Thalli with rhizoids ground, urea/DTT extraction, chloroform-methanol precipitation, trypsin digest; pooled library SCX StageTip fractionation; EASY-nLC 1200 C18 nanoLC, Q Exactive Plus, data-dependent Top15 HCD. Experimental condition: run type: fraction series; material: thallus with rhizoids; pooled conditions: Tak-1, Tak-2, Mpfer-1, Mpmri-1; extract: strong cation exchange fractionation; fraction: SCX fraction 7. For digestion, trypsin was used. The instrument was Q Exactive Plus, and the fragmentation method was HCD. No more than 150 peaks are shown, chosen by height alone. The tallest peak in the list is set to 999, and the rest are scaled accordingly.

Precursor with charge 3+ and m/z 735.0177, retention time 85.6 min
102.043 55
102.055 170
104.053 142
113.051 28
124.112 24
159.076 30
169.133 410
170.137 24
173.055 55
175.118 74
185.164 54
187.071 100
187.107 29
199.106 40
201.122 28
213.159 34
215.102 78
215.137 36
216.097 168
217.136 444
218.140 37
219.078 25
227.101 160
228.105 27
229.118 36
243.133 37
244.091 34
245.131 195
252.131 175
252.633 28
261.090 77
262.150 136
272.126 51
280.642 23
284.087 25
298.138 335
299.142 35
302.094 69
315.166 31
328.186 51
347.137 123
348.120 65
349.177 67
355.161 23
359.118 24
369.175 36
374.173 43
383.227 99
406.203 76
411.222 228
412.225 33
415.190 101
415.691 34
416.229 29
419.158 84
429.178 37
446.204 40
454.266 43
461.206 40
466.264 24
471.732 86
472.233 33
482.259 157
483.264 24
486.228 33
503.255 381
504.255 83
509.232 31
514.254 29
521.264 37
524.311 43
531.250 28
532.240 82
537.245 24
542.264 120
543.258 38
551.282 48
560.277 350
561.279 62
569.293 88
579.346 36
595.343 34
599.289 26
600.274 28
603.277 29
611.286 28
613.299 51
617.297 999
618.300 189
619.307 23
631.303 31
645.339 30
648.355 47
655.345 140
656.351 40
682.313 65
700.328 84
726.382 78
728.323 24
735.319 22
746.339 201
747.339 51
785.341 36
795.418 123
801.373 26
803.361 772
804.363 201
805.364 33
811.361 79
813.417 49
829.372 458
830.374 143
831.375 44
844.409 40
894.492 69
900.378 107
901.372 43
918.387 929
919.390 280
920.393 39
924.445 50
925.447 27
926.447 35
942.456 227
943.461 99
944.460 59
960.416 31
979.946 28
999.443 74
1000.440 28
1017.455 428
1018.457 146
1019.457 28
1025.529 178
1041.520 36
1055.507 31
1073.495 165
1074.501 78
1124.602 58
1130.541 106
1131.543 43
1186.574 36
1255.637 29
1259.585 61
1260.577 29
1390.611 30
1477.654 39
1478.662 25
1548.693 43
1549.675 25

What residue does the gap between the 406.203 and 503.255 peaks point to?
The separation is 97.052, consistent with proline (P) at residue mass 97.053.

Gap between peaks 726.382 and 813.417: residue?
Here the gap is 87.035, a match for serine (S) with its residue mass of 87.032.

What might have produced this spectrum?
1. LMPEAIASMEIVDGEGGPGSSR - 99%

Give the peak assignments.
* 102.055 = Imm-E
* 104.053 = Imm-M
* 159.076 = internal AS
* 173.055 = internal DG
* 175.118 = y1
* 185.164 = internal IV-CO
* 187.071 = internal GE
* 187.107 = internal VD-CO
* 199.106 = internal PE-CO
* 213.159 = internal IV
* 215.102 = internal VD
* 215.137 = internal EI-CO
* 217.136 = a2
* 218.140 = a2 13C
* 219.078 = internal SM
* 227.101 = internal PE
* 228.105 = internal PE 13C
* 243.133 = internal EI
* 244.091 = internal GEG
* 245.131 = b2
* 252.131 = y5++
* 252.633 = y5++ 13C
* 261.090 = internal ME
* 262.150 = y2
* 272.126 = y6-NH3++
* 280.642 = y6++
* 284.087 = internal DGE-H2O
* 298.138 = internal PEA
* 299.142 = internal PEA 13C
* 302.094 = internal DGE
* 328.186 = internal IVD
* 348.120 = internal SME
* 349.177 = y3
* 359.118 = internal DGEG
* 374.173 = internal MEI
* 406.203 = y4
* 411.222 = internal PEAI
* 412.225 = internal PEAI 13C
* 419.158 = internal ASME
* 429.178 = internal MPEA
* 461.206 = internal SMEI
* 482.259 = internal PEAIA
* 483.264 = internal PEAIA 13C
* 486.228 = y5-NH3
* 503.255 = y5
* 504.255 = y5 13C
* 509.232 = y11++
* 542.264 = b5
* 560.277 = y6
* 561.279 = y6 13C
* 569.293 = internal PEAIAS
* 599.289 = y7-H2O
* 600.274 = y7-NH3
* 617.297 = y7
* 618.300 = y7 13C
* 619.307 = y7 13C2
* 655.345 = b6
* 656.351 = b6 13C
* 726.382 = b7
* 728.323 = y8-H2O
* 746.339 = y8
* 747.339 = y8 13C
* 803.361 = y9
* 804.363 = y9 13C
* 805.364 = y9 13C2
* 813.417 = b8
* 900.378 = y10-H2O
* 918.387 = y10
* 919.390 = y10 13C
* 920.393 = y10 13C2
* 926.447 = b9-H2O
* 979.946 = y20++
* 999.443 = y11-H2O
* 1000.440 = y11-H2O 13C
* 1017.455 = y11
* 1018.457 = y11 13C
* 1019.457 = y11 13C2
* 1073.495 = b10
* 1074.501 = b10 13C
* 1130.541 = y12
* 1131.543 = y12 13C
* 1186.574 = b11
* 1259.585 = y13
* 1390.611 = y14
* 1477.654 = y15
* 1478.662 = y15 13C
* 1548.693 = y16
Apparently also in the isolation window: TNMVMVFGEITTK/2 at m/z 735.87, with b2 216.097, b3 347.137, b4 446.204, y6 648.355, y7 795.418, y8 894.492, y9 1025.529, y10 1124.602, y11 1255.637